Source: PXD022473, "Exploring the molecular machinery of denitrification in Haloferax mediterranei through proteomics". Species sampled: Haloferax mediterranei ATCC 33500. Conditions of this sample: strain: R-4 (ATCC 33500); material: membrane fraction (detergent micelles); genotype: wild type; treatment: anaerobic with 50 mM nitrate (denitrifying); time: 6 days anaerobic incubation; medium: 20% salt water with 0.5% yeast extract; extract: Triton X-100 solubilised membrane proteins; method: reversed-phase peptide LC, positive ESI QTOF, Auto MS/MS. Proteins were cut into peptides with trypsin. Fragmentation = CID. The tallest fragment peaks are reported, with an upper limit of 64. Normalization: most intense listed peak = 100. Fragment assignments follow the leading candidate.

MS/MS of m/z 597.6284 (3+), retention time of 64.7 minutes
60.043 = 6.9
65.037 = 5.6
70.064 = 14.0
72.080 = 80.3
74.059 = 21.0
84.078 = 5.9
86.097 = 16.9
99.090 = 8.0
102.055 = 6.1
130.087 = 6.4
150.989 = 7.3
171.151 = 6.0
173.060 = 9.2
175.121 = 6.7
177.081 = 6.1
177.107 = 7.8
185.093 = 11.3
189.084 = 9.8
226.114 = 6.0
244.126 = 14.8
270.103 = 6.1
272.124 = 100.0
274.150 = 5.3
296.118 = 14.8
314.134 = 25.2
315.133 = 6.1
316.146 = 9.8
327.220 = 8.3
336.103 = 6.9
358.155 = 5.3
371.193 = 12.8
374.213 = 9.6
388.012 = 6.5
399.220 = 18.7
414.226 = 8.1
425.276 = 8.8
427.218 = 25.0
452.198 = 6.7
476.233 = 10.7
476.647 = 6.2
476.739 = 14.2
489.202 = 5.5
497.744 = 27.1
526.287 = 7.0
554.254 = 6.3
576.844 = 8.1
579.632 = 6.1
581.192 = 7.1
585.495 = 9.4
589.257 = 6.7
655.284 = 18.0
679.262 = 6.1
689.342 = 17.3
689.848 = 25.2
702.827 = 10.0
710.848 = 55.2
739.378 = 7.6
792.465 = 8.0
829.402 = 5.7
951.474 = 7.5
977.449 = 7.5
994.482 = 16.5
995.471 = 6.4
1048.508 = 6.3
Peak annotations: 70.064 (imm P) | 72.080 (imm V) | 86.097 (imm L/I) | 102.055 (imm E) | 175.121 (y1) | 185.093 (internal PS) | 244.126 (a3) | 272.124 (b3) | 314.134 (internal PSE) | 371.193 (b4) | 427.218 (internal PSEI) | 452.198 (y3-NH3) | 497.744 (y8²⁺) | 655.284 (y5) | 710.848 (y12²⁺) | 977.449 (y8-NH3) | 994.482 (y8)
First choice: GDVVPSEIPAK[Carbamyl]DAYMR
Assignment confidence: 40%
Alternative assignments: nothing close